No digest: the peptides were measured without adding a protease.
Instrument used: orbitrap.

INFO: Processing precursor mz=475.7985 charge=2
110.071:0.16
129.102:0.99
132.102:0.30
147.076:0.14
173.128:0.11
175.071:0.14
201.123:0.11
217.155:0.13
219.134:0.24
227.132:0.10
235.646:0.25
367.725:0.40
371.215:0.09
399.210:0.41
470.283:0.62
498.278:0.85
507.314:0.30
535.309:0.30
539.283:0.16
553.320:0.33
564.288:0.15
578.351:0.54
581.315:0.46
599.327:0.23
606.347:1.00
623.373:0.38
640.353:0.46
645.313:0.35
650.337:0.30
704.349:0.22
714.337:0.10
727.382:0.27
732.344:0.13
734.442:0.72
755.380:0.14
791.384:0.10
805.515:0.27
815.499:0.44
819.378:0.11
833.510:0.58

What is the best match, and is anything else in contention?
HRAGLAKVV (confident)

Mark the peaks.
110.071 immonium H, 217.155 y2, 367.725 b7(2+), 507.314 a5, 535.309 b5, 578.351 a6, 606.347 b6, 734.442 b7, 805.515 a8, 815.499 b8-H2O, 833.510 b8